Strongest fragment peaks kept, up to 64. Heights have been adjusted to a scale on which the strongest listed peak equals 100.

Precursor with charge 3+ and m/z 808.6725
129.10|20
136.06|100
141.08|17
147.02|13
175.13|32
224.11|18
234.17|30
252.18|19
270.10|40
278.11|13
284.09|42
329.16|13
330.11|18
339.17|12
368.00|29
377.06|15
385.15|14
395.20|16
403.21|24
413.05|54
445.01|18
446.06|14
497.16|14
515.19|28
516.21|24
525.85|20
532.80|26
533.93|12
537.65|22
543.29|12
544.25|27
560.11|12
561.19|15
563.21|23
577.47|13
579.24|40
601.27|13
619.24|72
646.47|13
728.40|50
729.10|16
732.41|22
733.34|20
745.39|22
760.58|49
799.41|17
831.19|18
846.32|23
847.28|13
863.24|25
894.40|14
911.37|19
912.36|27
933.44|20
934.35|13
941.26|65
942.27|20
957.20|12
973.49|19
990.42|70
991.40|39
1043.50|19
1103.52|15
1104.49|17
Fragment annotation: 141.08 (b2-H3PO4), 175.13 (y1), 270.10 (b3-H3PO4), 368.00 (b3), 385.15 (y3-H2O), 403.21 (y3), 515.19 (y4-NH3), 601.27 (y5-H2O), 619.24 (y5), 729.10 (b6), 732.41 (y6), 831.19 (b8-H3PO4), 846.32 (y7), 847.28 (y7 M+1), 894.40 (b17-H2O^2+), 933.44 (y8), 934.35 (y8 M+1), 990.42 (y9), 991.40 (y9 M+1), 1103.52 (y10)
ID: S(+79.97)AEPS(+79.97)PTVMSSSLGSNLSELDR
ID confidence: 85%
Lower-ranked matches: S(+79.97)AEPSPT(+79.97)VMSSSLGSNLSELDR 5%
Positional isomers that this scan does not fully resolve.
Modified residues: phosphorylation on S1 and phosphorylation on S5 | Elemental formula: C92H156N26O44P2S | Theoretical neutral mass: 2422.9965 Da | Error: -0.3 ppm | Intensity explained: 33% | Taxon: Mus musculus

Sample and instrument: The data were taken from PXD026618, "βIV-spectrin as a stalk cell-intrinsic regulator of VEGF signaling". The sample was obtained from Mus musculus. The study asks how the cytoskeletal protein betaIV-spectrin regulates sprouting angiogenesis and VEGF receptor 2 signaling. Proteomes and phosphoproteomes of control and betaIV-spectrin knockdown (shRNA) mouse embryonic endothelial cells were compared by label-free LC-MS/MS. The sample: material: endothelial cells; extract: phosphopeptide enrichment, TiO2. Which instrument? Orbitrap Fusion Lumos. Fragment tolerance: 0.5 m/z.